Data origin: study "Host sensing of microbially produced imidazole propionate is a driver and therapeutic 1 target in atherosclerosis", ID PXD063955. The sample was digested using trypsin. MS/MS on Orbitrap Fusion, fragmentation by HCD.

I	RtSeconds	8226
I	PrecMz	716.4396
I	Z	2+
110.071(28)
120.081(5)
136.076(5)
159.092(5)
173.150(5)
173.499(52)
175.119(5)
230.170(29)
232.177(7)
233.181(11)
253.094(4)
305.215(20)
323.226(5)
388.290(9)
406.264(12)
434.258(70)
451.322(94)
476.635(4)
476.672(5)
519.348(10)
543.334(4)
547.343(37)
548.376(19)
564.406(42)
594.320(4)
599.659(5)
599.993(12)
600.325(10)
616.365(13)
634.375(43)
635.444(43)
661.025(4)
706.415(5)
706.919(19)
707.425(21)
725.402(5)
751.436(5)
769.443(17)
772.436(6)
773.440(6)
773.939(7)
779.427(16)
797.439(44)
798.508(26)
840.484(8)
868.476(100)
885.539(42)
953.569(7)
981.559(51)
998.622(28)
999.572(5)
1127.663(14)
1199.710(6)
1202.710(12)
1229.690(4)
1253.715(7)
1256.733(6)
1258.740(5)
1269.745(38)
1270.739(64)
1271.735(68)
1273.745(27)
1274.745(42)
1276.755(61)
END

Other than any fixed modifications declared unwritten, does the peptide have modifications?
Yes. What should be reported: a TMTpro tag on the N-terminus and a TMTpro tag on K7.

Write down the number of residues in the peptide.
The peptide has 7 residues.

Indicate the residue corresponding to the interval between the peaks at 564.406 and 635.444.
The spacing comes out at 71.038. That corresponds to alanine (A), residue mass 71.037.

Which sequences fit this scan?
[TMTpro]-EISYAIK[TMTpro] (firm, 99%)

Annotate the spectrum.
451.322 y(1), 564.406 y(2), 635.444 y(3), 798.508 y(4), 885.539 y(5), 998.622 y(6), 434.258 b(1), 547.343 b(2), 634.375 b(3), 797.439 b(4), 868.476 b(5), 981.559 b(6), 616.365 b(3)-H2O, 779.427 b(4)-H2O, 406.264 a(1), 519.348 a(2), 769.443 a(4), 840.484 a(5), 953.569 a(6), 136.076 immonium Y, 305.215 tag ion

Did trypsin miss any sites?
There are none.

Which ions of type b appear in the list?
b1, b2, b3, b4, b5 and b6.

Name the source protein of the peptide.
Dynamin-1 (Dnm1, P39053), residues 387 to 393 (not unique: other genes encoding it, 2).